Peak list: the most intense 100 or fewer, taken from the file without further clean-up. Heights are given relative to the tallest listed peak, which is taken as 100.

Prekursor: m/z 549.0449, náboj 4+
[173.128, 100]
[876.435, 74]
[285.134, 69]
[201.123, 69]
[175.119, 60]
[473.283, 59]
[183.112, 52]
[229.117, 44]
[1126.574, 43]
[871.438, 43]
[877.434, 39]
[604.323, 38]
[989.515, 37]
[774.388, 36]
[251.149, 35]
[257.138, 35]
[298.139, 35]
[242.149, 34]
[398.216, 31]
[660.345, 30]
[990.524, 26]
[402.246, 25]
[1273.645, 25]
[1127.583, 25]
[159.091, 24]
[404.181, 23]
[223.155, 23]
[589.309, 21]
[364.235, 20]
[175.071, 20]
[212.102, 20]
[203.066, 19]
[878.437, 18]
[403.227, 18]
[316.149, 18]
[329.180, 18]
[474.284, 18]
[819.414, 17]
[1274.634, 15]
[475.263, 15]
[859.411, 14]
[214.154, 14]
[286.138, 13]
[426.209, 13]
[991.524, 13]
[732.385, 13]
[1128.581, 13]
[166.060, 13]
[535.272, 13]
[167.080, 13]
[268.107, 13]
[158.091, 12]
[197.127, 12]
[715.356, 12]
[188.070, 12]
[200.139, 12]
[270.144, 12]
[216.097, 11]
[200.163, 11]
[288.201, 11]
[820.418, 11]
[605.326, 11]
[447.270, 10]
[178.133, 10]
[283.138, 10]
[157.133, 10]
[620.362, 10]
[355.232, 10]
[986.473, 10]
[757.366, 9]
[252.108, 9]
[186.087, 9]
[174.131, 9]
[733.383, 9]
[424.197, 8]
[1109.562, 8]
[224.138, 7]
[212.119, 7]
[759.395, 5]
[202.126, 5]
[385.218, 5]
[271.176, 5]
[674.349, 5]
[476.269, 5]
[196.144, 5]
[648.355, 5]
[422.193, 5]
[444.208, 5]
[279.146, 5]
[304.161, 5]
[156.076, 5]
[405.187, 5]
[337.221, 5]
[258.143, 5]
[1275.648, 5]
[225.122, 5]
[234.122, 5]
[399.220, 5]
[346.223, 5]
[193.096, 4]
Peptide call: LDSLQLLHFHLGSQMANIR (50%); or LDSIQLLHFHLGSQMANIR (50%)
Fragment ions, assuming the first:
ion	m/z
y1-NH3	158.09
y1	175.12
a2	201.12
a2 13C	202.13
b2	229.12
internal-LGS	258.14
y2-NH3	271.18
y2	288.20
b3-H2O	298.14
b3	316.15
internal-SLQ	329.18
internal-LQL	355.23
internal-LLH	364.24
y3-NH3	385.22
internal-LHF	398.22
internal-LHF 13C	399.22
y3	402.25
internal-HFH	422.19
internal-DSLQ	444.21
y4	473.28
y4 13C	474.28
y5	604.32
y5 13C	605.33
y6-NH3	715.36
y6	732.39
y6 13C	733.38
y7	819.41
y7 13C	820.42
y8-NH3	859.41
y8	876.44
y8 13C	877.43
y8 13C2	878.44
y9	989.52
y9 13C	990.52
y9 13C2	991.52
y10-NH3	1109.56
y10	1126.57
y10 13C	1127.58
y10 13C2	1128.58
y11	1273.65

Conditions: Cleaved with trypsin. For these spectra the fragmentation method was HCD.